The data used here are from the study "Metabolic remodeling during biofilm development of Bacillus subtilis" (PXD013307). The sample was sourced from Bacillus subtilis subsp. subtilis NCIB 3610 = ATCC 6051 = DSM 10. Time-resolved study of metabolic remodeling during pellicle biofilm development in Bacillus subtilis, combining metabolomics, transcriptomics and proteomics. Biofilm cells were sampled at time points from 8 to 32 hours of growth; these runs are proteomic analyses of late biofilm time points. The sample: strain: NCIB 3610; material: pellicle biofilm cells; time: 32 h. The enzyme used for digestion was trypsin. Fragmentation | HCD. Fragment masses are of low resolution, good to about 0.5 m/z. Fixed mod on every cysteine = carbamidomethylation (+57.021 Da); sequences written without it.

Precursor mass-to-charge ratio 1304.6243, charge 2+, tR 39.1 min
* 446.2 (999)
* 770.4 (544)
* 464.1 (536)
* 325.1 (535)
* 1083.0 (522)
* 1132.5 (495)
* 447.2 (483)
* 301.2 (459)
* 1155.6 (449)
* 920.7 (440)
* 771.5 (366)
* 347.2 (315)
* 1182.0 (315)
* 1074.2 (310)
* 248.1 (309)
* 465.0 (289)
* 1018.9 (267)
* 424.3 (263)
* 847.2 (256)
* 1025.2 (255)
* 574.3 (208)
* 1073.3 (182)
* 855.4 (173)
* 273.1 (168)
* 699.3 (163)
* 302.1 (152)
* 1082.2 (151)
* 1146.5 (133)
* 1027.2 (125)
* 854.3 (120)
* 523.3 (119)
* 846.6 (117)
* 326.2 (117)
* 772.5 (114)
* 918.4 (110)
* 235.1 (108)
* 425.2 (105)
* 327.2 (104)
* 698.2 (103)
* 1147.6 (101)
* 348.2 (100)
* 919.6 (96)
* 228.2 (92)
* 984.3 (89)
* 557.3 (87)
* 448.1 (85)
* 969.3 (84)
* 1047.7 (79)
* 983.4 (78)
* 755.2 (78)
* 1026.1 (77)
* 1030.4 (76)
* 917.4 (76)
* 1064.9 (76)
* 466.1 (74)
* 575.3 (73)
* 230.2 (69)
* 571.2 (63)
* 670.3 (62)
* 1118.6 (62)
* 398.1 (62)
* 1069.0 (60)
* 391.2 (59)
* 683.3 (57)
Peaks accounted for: 446.2 y4+ or b3-H2O+; 770.4 y7+; 464.1 b3+; 301.2 b2+; 347.2 y3+; 248.1 y2+; 574.3 y5+; 273.1 a2+; 1082.2 b18++; 1146.5 b9+; 854.3 b7+; 846.6 b14++; 698.2 b5+; 1147.6 b9+ M+1; 557.3 y5-NH3+; 983.4 b8+; 755.2 b6+; 917.4 y8+; 575.3 y5+ M+1; 230.2 y2-H2O+; 670.3 a5+
Top hit: HYYPHGVEYGETEEFPVQVVTK
Reliability: 99%
Mods: none
Mass error: +2.3 ppm
Explained intensity: 37%
Bond coverage: 13 of 21
Source protein: Uncharacterized protein YlbA (ylbA, O34743)
Protein's organism: Bacillus subtilis
Neutral mass: 2607.234 Da
Residues whose order the peaks leave open: H1-Y2, P4-H5, G10-E14, P16-V17, T21-K22